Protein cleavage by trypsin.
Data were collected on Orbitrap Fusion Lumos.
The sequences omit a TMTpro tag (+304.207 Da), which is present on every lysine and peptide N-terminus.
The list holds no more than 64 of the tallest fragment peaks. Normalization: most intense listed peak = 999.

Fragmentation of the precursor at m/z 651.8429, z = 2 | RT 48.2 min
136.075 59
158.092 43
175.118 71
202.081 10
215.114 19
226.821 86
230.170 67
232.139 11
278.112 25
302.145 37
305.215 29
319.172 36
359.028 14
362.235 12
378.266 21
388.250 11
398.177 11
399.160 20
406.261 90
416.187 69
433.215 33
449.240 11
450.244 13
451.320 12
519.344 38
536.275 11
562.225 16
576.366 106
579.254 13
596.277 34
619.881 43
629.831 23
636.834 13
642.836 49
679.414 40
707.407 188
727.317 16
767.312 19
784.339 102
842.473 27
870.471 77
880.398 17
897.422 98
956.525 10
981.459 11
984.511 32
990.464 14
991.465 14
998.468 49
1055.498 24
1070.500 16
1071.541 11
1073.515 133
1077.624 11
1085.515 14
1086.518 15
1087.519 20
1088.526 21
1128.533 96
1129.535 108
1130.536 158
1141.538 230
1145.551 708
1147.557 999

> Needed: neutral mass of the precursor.
In daltons, 1301.671, from (m/z − 1.00728) × 2.

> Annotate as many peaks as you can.
y1 +R (175.118), y2 +G (232.139), y3 +S (319.172), y4 +N (433.215), y5 +Y (596.277), y6 +M (727.317), y7 +G (784.339), y8 +L (897.422), b1 +T (406.261), b2 +L (519.344), b3 +G (576.366), b4 +M (707.407), b5 +Y (870.471), b6 +N (984.511), b7 +S (1071.541), y1-NH3 (158.092), y2-NH3 (215.114), y3-NH3 (302.145), y4-NH3 (416.187), y5-NH3 (579.254), y7-NH3 (767.312), y8-NH3 (880.398), a1 (378.266), a4 (679.414), a5 (842.473), precursor-H2O++ (642.836), immonium Y (136.075), intact tag (305.215)

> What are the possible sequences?
TLGMYNSGR [very high, 99%]